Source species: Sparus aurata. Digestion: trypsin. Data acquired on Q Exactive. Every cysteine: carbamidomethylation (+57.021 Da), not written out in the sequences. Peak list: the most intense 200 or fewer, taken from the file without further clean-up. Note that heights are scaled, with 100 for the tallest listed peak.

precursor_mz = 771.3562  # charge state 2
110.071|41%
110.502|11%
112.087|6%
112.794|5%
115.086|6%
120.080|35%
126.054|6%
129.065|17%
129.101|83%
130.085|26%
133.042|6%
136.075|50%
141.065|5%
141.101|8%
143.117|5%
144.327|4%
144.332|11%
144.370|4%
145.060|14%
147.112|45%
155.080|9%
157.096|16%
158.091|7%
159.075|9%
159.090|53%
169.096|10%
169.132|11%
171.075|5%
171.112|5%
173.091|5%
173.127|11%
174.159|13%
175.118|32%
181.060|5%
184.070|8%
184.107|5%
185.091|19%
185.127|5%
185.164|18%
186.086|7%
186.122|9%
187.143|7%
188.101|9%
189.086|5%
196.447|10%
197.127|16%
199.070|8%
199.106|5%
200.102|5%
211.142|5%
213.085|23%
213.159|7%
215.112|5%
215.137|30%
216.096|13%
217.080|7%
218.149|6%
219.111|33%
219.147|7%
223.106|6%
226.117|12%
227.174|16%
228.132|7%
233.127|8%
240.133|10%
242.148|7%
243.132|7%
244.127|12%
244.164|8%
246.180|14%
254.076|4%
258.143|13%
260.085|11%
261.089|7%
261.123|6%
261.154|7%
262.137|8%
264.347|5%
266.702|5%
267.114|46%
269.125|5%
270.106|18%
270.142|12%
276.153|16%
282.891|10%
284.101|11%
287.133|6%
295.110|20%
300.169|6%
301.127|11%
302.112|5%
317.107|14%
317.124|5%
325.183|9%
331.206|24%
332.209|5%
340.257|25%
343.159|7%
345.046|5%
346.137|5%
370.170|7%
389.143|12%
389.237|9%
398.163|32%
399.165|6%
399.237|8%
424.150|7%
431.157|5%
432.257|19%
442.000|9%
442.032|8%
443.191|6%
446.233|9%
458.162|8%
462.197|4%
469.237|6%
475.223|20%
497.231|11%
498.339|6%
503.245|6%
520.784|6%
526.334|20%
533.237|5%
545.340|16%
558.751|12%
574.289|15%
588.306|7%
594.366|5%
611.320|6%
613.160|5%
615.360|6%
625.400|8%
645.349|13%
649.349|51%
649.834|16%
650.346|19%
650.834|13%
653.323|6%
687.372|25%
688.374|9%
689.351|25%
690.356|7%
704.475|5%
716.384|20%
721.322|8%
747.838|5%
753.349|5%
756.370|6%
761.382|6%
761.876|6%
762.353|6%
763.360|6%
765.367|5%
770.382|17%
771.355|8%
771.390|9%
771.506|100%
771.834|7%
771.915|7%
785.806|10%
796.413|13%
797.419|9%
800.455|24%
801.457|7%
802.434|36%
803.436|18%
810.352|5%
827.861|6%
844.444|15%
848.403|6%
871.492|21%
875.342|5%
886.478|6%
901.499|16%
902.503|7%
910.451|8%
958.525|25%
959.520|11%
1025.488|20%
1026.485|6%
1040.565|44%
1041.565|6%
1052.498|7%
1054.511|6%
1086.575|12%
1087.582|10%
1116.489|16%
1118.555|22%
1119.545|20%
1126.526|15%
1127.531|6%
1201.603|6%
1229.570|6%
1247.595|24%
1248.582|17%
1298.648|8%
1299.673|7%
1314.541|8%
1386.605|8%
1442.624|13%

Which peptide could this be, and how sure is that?
YMECSALLQDGVR (secure, 99%)

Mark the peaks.
112.087 is imm(R-NH3), 133.042 is imm(C(cam)), 136.075 is imm(Y), 158.091 is y1-NH3, 175.118 is y1, 267.114 is a2, 295.110 is b2, 331.206 is y3, 332.209 is y3 iso1, 424.150 is b3, 446.233 is y4, 574.289 is y5, 687.372 is y6, 688.374 is y6 iso1, 762.353 is p-H2O^2+, 771.355 is p^2+, 800.455 is y7, 801.457 is y7 iso1, 871.492 is y8, 958.525 is y9, 959.520 is y9 iso1, 1118.555 is y10, 1247.595 is y11

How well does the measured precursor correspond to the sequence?
The expected m/z is 771.3580, making the error -2.3 ppm.

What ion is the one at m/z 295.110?
m/z 295.110 is due to b2, that is, the first 2 residues (YM), charge 1+.

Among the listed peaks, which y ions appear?
y1, y3, y4, y5, y6, y7, y8, y9, y10 and y11.

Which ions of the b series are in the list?
b2 and b3.